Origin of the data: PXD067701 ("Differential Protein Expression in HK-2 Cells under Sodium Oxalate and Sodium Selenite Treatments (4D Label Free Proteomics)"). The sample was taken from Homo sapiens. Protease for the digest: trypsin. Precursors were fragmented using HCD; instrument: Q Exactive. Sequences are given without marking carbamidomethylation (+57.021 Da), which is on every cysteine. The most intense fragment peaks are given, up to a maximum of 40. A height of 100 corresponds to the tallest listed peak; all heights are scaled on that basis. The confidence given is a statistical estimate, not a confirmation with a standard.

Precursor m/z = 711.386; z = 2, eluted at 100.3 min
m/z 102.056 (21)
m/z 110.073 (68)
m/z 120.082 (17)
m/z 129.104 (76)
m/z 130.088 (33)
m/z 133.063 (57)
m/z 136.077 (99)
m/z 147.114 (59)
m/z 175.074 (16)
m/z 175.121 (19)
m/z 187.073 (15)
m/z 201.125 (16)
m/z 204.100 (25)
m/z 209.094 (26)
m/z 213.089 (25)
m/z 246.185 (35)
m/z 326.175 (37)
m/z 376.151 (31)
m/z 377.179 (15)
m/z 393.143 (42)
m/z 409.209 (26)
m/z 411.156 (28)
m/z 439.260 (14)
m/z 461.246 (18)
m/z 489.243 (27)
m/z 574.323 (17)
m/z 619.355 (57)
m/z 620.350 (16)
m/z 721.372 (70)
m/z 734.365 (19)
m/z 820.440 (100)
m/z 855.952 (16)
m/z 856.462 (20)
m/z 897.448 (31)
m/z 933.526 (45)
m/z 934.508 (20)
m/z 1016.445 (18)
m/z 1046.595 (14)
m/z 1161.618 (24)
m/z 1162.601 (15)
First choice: YPDLIVGAFGVDR
P(correct): 99%
Alternatives: n/a
Elemental formula: C66H100N16O19
Calculated mass: 1420.7351 Da
Explained intensity: 39%
Source protein: Integrin alpha-V (ITGAV, P06756)
Residues: 449-461
Cleavage: one end was not made by the enzyme
Residues whose order the peaks leave open: Y1-P2, G7-D12
Assignments:
- F immonium, 120.082
- Y immonium, 136.077
- y1, 175.121
- internal PDL, 326.175
- b3, 376.151
- internal PDLI, 439.260
- a4, 461.246
- b4, 489.243
- y7, 721.372
- y8, 820.440
- y9, 933.526
- y10, 1046.595
- y11, 1161.618